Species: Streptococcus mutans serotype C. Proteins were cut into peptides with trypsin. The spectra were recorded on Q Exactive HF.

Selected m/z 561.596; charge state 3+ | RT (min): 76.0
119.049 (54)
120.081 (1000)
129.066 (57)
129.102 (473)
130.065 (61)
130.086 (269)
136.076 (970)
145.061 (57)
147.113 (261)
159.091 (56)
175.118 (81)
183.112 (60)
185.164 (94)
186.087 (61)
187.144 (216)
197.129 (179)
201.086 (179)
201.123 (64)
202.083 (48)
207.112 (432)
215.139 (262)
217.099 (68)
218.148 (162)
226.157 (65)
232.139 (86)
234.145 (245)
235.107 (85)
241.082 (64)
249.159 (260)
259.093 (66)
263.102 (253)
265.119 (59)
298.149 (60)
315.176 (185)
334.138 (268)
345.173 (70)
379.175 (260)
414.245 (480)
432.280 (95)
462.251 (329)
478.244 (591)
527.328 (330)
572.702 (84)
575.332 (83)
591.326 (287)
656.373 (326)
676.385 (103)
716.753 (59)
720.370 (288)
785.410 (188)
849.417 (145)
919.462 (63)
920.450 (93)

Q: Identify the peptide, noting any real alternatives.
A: {"LNEDGSFAEEIVM[Oxidation]GR": 0.99}

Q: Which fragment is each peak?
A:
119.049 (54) ?
120.081 (1000) F immonium
129.066 (57) ?
129.102 (473) ?
130.065 (61) ?
130.086 (269) ?
136.076 (970) ?
145.061 (57) ?
147.113 (261) ?
159.091 (56) ?
175.118 (81) y(1)
183.112 (60) ?
185.164 (94) ?
186.087 (61) ?
187.144 (216) ?
197.129 (179) ?
201.086 (179) ?
201.123 (64) ?
202.083 (48) ?
207.112 (432) ?
215.139 (262) ?
217.099 (68) ?
218.148 (162) ?
226.157 (65) ?
232.139 (86) y(2)
234.145 (245) ?
235.107 (85) ?
241.082 (64) ?
249.159 (260) ?
259.093 (66) ?
263.102 (253) ?
265.119 (59) ?
298.149 (60) ?
315.176 (185) y(3)-CH4SO
334.138 (268) ?
345.173 (70) ?
379.175 (260) y(3)
414.245 (480) y(4)-CH4SO
432.280 (95) ?
462.251 (329) ?
478.244 (591) y(4)
527.328 (330) y(5)-CH4SO
572.702 (84) ?
575.332 (83) ?
591.326 (287) y(5)
656.373 (326) y(6)-CH4SO
676.385 (103) ?
716.753 (59) ?
720.370 (288) y(6)
785.410 (188) y(7)-CH4SO
849.417 (145) y(7)
919.462 (63) ?
920.450 (93) y(8)

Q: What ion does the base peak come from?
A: The peak at m/z 120.081 is the ion F immonium, which here means the immonium ion of phenylalanine.